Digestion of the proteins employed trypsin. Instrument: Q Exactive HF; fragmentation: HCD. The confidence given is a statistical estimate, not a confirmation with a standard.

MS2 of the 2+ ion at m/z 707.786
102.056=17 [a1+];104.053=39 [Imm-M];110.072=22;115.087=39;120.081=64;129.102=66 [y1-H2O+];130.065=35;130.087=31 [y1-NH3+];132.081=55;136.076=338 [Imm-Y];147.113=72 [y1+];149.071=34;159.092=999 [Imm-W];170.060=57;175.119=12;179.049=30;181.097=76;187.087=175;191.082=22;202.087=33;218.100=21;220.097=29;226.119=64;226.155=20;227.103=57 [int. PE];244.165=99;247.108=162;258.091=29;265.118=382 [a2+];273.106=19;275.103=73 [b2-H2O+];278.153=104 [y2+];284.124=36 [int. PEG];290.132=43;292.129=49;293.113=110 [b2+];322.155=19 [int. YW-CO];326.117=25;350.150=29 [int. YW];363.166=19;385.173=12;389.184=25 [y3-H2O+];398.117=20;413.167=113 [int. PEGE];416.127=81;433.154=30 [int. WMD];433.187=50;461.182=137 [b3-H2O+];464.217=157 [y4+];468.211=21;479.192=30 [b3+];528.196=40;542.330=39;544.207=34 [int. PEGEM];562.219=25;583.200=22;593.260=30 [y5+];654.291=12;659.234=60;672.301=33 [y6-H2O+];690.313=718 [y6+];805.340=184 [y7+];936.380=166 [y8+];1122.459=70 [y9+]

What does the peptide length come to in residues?
The peptide is 11 residues long.

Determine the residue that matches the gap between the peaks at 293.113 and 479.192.
A residue mass of 186.079, that of tryptophan (W), matches the observed gap of 186.079.

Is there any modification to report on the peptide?
No modifications to list.

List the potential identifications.
EYWMDPEGEMK (high)

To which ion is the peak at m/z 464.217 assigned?
m/z 464.217 = y4+; the last 4 residues (GEMK), charge 1+.

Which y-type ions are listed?
y1, y2, y4, y5, y6, y7, y8 and y9.

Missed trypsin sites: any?
Count: 0.

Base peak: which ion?
You are looking at Imm-W at m/z 159.092, which corresponds to the immonium ion of tryptophan.